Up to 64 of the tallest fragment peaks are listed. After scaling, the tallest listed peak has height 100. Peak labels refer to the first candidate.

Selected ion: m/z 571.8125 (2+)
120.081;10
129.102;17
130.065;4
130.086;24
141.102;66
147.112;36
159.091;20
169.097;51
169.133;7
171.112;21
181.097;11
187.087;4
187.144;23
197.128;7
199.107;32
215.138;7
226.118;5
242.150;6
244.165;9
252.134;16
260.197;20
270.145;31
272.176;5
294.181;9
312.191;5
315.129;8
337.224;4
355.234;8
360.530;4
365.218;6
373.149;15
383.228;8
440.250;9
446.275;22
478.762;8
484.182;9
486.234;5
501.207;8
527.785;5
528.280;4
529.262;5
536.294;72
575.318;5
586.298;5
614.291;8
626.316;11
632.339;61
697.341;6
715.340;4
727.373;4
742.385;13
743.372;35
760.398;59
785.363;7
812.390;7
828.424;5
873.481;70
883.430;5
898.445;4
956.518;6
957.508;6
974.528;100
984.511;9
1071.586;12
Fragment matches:
  147.11 y1+ +K
  260.20 y2+ +I
  446.28 y3+ +W
  575.32 y4+ +E
  632.34 y5+ +G
  760.40 y6+ +Q
  873.48 y7+ +L
  974.53 y8+ +T
  1071.59 y9+ +P
  536.29 y9++
  169.10 b2+ +AP
  270.15 b3+ +T
  383.23 b4+ +L
  883.43 b8+
  129.10 y1-H2O+
  130.09 y1-NH3+
  742.39 y6-H2O+
  743.37 y6-NH3+
  956.52 y8-H2O+
  957.51 y8-NH3+
  478.76 y8-H2O++
  527.79 y9-NH3++
  252.13 b3-H2O+
  365.22 b4-H2O+
  141.10 a2+
  242.15 a3+
  355.23 a4+
  171.11 PT-CO internal
  181.10 PT-H2O internal
  187.14 TL-CO internal
  197.13 TL-H2O internal
  199.11 PT internal
  215.14 TL internal
  294.18 PTL-H2O internal
  312.19 PTL internal
  315.13 QGE internal
  373.15 GEW internal
  440.25 PTLQ internal
  486.23 GEWI internal
  501.21 QGEW internal
  626.32 PTLQGE internal
  159.09 immonium W
Possible identities:
* APTLQGEWIK [99%]
Chemical formula: C53H83N13O15 | Calculated monoisotopic mass: 1141.6132 Da | Matched intensity: 88% | Backbone bonds with an ion: 9 of 9 | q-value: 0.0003 | Measured neutral mass: 1141.610 Da | Residues the ladder does not order: none

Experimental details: Conditions of this sample: organism: Brassica napus; material: rapeseed protein isolate; extract: alkaline extraction, acid precipitation, soluble at pH 7.2, ultrafiltration 3 kDa. The peptides result from digestion with trypsin. MS instrument: Orbitrap Exploris 480 | fragmentation: HCD.